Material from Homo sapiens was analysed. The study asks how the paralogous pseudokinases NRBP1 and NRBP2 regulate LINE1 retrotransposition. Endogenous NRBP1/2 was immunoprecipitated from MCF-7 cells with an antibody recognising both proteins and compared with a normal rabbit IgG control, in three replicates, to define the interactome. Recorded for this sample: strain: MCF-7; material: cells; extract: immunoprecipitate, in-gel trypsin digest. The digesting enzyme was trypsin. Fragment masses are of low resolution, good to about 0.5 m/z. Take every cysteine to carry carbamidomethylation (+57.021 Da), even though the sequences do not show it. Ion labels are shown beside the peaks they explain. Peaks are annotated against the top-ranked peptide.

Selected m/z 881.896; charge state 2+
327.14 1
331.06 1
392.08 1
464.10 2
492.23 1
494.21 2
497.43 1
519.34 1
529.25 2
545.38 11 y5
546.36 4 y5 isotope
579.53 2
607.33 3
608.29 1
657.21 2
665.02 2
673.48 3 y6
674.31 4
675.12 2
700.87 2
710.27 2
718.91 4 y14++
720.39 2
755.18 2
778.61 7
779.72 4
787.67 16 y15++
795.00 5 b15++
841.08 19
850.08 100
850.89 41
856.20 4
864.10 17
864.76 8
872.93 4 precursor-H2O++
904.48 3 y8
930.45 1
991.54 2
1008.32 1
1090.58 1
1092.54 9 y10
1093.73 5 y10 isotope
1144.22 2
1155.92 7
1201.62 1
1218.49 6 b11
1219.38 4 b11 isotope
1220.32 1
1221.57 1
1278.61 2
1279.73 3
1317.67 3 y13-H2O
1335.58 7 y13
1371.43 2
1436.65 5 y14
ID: [Acetyl]-M[Oxidation]HTGGETSACKPSSVR
Conf.: 0.99
Calculated mass: 1761.7774 Da
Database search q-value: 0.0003
Neutral mass: 1761.777 Da
Residues whose order the peaks leave open: G4-E6, T7-S8, A9-C10, P12-V15